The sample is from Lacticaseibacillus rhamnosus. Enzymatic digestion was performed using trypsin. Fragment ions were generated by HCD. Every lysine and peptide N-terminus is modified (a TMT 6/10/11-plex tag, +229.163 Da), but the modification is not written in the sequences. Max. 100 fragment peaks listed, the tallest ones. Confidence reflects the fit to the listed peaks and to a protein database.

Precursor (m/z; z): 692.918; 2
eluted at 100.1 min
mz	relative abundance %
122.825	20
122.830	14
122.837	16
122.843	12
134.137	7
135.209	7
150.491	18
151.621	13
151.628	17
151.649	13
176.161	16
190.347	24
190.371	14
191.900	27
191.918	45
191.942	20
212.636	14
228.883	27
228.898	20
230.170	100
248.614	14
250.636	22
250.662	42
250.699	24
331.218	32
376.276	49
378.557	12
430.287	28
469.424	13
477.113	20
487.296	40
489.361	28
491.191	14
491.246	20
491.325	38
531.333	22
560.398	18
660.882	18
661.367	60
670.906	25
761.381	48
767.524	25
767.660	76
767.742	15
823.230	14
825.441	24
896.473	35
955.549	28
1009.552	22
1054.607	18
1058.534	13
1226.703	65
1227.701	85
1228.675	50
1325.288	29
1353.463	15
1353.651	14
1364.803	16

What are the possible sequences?
* TVTYMALK, 99%

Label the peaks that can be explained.
intact tag (230.17), y1 (376.28), b6 (896.47), b1 (331.22), y6 (955.55), y2 (489.36), b2 (430.29), b5 (825.44), b3 (531.33), b7 (1009.55), y7 (1054.61), y3 (560.40)

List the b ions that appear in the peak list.
b1, b2, b3, b5, b6 and b7.

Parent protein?
Cytidylate kinase (cmk, A0AAC9Q1T3), residues 37 to 44.